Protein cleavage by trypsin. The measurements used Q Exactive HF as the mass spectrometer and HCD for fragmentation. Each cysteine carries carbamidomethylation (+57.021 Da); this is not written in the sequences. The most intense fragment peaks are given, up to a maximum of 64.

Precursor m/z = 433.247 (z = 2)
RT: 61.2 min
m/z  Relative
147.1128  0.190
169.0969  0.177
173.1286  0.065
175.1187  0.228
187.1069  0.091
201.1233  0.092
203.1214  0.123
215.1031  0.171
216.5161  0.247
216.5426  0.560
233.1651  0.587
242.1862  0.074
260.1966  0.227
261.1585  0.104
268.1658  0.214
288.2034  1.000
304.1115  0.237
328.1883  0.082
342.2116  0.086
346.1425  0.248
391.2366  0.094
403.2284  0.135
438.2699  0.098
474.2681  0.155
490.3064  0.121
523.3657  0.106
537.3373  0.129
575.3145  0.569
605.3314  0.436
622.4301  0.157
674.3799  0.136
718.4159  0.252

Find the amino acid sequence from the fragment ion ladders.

Precursor neutral mass is 864.479 Da (m/z 433.247, charge state 2+).

The y series goes from the C-terminus, and its starting value is water plus a proton (19.018):
y1 147.1128: +128.0950 = K
y2 260.1966: +113.0838 = L/I
y3 391.2366: +131.0400 = M
y4 490.3064: +99.0698 = V
y5 605.3314: +115.0250 = D
y6 718.4159: +113.0845 = L/I
Difference between MH+ and the last y ion: 147.07 = F

The peptide matched here is FLDVMLK; its mass is calculated as 864.478 Da. The mass differences alone cannot distinguish L from I.

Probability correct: 99%
Peak identities: y1 (147.11) | a2 (233.17) | y2-H2O (242.19) | y2 (260.20) | b2 (261.16) | int(LDV) (328.19) | int(DVM) (346.14) | y3 (391.24) | y4 (490.31) | y5 (605.33) | y6 (718.42)